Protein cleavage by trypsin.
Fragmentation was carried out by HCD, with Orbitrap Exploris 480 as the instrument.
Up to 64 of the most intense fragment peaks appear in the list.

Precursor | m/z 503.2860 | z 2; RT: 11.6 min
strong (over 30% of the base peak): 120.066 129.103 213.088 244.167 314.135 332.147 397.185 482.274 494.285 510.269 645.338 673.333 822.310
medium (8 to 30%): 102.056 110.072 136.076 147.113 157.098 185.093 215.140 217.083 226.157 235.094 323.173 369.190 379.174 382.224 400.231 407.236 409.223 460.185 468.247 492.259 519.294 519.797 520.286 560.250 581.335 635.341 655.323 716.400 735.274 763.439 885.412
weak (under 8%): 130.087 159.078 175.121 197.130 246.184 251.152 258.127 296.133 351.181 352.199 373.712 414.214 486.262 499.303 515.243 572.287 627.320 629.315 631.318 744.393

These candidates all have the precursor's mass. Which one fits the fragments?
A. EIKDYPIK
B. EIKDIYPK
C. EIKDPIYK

Pick B, EIKDIYPK. Matched b and y ions stand at 5 for A, 7 for B and 5 for C.

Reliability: near certain, 99%
Ion assignments:
- y1, 147.113
- y2, 244.167
- y3, 407.236
- y5, 635.341
- y6, 763.439
- y6(2+), 382.224
- b4, 486.262
- y1-18, 129.103
- y1-17, 130.087
- y2-18, 226.157
- y6-17(2+), 373.712
- b4-18, 468.247
- b5-18, 581.335
- b6-18, 744.393
- a1, 102.056
- a2, 215.140
- precursor-18(2+), 494.285
- immonium Y, 136.076
Probably mixed in: TGTHIYPDT (2+), giving y1 120.066, b2 159.078, y2 235.094, y3 332.147, b4 397.185, b5 510.269, b6 673.333, b8 885.412